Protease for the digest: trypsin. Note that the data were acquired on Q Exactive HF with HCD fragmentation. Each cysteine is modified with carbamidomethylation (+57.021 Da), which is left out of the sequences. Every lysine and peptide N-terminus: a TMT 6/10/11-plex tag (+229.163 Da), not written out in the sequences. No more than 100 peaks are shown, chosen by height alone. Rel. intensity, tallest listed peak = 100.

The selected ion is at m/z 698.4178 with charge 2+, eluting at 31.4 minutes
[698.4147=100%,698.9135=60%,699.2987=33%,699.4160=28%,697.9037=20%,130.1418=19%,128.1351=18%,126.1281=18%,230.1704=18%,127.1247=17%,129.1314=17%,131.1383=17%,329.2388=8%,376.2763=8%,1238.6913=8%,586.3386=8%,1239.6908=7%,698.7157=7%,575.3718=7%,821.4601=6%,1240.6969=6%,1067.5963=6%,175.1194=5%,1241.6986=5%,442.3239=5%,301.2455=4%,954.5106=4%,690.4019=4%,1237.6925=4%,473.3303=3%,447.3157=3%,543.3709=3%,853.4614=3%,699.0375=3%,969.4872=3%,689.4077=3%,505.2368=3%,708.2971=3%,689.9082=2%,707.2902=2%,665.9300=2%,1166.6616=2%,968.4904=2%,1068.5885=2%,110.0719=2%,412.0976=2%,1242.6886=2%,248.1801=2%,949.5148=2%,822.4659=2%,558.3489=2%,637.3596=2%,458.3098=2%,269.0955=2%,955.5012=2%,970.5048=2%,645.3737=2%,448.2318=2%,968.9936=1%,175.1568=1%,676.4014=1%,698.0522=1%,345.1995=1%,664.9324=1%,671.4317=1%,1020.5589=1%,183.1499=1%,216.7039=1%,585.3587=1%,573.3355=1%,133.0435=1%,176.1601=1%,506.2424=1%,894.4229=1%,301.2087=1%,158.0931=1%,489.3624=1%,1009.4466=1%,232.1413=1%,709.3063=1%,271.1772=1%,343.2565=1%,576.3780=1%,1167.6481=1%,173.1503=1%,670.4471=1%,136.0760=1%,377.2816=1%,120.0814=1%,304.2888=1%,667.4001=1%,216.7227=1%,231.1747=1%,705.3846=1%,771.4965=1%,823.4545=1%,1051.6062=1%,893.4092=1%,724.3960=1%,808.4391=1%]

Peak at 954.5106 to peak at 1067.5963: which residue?
The step is 113.0857; leucine or isoleucine (L/I) has residue mass 113.0841 and matches it.

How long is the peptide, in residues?
Length: 8 residues.

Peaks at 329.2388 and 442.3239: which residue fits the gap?
The gap is 113.0851, which matches leucine or isoleucine (L/I), residue mass 113.0841.

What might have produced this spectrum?
  VLTYDQAK [99%]

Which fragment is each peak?
m/z 126.1281: reporter
m/z 127.1247: reporter
m/z 128.1351: reporter
m/z 129.1314: reporter
m/z 130.1418: reporter
m/z 131.1383: reporter
m/z 136.0760: imm(Y)
m/z 230.1704: tag ion
m/z 231.1747: tag ion isotope
m/z 301.2455: a1+
m/z 329.2388: b1+
m/z 376.2763: y1+
m/z 377.2816: y1+ isotope
m/z 442.3239: b2+
m/z 447.3157: y2+
m/z 543.3709: b3+
m/z 558.3489: y3-NH3+
m/z 575.3718: y3+
m/z 576.3780: y3+ isotope
m/z 689.4077: parent-H2O++
m/z 689.9082: parent-H2O++ isotope
m/z 690.4019: y4+
m/z 698.4147: parent++
m/z 698.9135: parent++ isotope
m/z 699.4160: parent++ 2nd isotope
m/z 821.4601: b5+
m/z 822.4659: b5+ isotope
m/z 853.4614: y5+
m/z 949.5148: b6+
m/z 954.5106: y6+
m/z 1020.5589: b7+
m/z 1067.5963: y7+

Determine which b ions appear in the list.
b1, b2, b3, b5, b6 and b7.

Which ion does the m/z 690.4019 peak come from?
m/z 690.4019 = y4+; the last 4 residues (DQAK), charge 1+.